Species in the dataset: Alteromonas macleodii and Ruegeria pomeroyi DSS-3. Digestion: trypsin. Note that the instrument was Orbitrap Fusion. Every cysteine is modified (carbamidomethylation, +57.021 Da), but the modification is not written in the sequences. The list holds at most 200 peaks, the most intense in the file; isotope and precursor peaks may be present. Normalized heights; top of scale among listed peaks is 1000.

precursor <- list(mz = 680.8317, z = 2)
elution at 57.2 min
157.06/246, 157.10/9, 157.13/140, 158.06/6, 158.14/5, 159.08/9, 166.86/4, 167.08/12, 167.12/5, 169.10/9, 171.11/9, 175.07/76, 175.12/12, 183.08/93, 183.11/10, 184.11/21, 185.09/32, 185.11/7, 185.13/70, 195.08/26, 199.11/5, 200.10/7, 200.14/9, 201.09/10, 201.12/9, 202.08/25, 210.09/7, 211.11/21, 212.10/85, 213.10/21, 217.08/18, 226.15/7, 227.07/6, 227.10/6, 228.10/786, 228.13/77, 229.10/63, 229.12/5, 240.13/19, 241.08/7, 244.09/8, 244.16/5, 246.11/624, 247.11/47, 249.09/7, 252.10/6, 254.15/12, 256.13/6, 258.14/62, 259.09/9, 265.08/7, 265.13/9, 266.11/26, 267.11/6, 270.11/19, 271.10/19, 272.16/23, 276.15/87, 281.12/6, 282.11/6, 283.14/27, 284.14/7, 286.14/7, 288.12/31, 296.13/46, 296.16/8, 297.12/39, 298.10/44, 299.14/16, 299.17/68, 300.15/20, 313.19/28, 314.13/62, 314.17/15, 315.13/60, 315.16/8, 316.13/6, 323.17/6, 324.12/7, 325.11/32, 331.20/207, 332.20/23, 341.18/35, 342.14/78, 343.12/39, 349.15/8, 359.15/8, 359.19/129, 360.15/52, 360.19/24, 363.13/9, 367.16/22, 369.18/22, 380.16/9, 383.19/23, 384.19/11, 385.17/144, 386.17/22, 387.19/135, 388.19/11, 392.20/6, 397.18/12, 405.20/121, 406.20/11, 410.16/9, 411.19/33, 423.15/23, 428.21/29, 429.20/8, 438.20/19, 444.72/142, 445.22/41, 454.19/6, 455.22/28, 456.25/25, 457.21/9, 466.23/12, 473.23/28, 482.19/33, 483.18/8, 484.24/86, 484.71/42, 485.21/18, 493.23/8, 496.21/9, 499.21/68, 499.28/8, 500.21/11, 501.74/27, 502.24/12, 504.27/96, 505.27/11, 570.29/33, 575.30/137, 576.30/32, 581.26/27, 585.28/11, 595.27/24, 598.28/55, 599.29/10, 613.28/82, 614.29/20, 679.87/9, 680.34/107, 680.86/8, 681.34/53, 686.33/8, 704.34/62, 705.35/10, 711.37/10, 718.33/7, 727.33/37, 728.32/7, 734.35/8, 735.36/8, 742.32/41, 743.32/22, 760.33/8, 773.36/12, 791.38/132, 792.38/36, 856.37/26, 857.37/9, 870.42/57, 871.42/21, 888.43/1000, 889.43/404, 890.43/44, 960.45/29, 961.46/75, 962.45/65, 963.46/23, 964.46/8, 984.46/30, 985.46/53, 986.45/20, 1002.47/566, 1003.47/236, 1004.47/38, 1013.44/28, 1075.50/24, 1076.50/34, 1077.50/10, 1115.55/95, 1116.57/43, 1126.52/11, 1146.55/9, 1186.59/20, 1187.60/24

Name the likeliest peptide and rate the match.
{"SSAINPSEAVEEK": "very strong, 99%"}

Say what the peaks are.
b_2-H2O: 157.06
int(PS-CO): 157.10
int(AI-CO): 157.13
b_2-H2O 13C: 158.06
int(AI-CO) 13C: 158.14
int(SA): 159.08
int(PS-H2O): 167.08
int(AV): 171.11
b_2: 175.07
int(EA-H2O): 183.08
int(NP-CO): 184.11
int(PS): 185.09
int(NP-CO) 13C: 185.11
int(AI): 185.13
int(EA): 201.09
int(VE-CO): 201.12
int(VE-H2O): 211.11
int(NP): 212.10
int(NP) 13C: 213.10
int(SE): 217.08
b_3-H2O: 228.10
b_3-H2O 13C: 229.10
int(VE): 229.12
int(EE-H2O): 241.08
b_3: 246.11
b_3 13C: 247.11
int(SAI-H2O): 254.15
y_2-H2O: 258.14
int(EE): 259.09
int(SEA-H2O): 270.11
int(SAI): 272.16
y_2: 276.15
int(NPS-H2O): 281.12
int(SEA): 288.12
int(PSE-H2O): 296.13
int(NPS): 299.14
int(AIN): 299.17
int(EAV): 300.15
int(PSE): 314.13
a_4: 331.20
a_4 13C: 332.20
b_4-H2O: 341.18
b_4: 359.19
b_4 13C: 360.19
int(PSEA): 385.17
int(PSEA) 13C: 386.17
y_3-H2O: 387.19
y_3-H2O 13C: 388.19
y_3: 405.20
y_3 13C: 406.20
int(EAVE): 429.20
y_8^2: 444.72
y_8^2 13C: 445.22
b_5-H2O: 455.22
b_5: 473.23
int(PSEAV): 484.24
y_9-NH3^2: 493.23
y_9^2: 501.74
y_9^2 13C: 502.24
y_4: 504.27
y_4 13C: 505.27
b_6: 570.29
y_5: 575.30
y_5 13C: 576.30
y_11-NH3^2: 585.28
int(PSEAVE): 613.28
int(PSEAVE) 13C: 614.29
y_6-H2O: 686.33
y_6: 704.34
y_6 13C: 705.35
y_7-H2O: 773.36
y_7: 791.38
y_7 13C: 792.38
y_8-H2O: 870.42
y_8-H2O 13C: 871.42
y_8: 888.43
y_8 13C: 889.43
y_8 13C2: 890.43
y_9-H2O: 984.46
y_9: 1002.47
y_9 13C: 1003.47
y_9 13C2: 1004.47
y_10: 1115.55
y_11: 1186.59
y_11 13C: 1187.60